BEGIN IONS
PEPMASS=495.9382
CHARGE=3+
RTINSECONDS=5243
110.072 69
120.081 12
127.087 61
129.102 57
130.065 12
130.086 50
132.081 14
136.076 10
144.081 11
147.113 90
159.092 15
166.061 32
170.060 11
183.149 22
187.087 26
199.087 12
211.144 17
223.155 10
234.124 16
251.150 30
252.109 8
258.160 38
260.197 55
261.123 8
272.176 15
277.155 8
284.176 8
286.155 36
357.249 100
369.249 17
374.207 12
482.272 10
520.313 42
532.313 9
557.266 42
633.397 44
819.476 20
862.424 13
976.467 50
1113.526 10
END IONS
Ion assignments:
- y1, 147.113
- y2, 260.197
- b2, 251.150
- y1-18, 129.102
- y1-17, 130.086
- a2, 223.155
- immonium H, 110.072
- immonium F, 120.081
Best hit: IHNC(+57.02)RLFGLDIK
Assignment confidence: 0.90
Molecular formula: C66H108N20O17S
Theoretical neutral mass: 1484.7922 Da
Precursor error: +0.4 ppm
Intensity explained: 33%
Protein: Mitochondrial amidoxime reducing component 2 (Mtarc2, Q922Q1)
Residues: 145-156
Protein's organism: Mus musculus
Neutral mass: 1484.793 Da
Residues the ladder does not order: I1-H2, N3-D10

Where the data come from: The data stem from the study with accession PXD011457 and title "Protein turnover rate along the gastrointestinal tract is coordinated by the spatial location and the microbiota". The sample was taken from Mus musculus. Epithelial cells were lysed in boiling SDS buffer, digested with LysC by FASP and fractionated by SAX into pH fractions. Mucus samples were prepared by FASP with guanidinium chloride. Analysis was by nanoLC-MS/MS on a Q Exactive. Recorded for this sample: fraction: SAX fraction pH 11. Fragmentation used: HCD.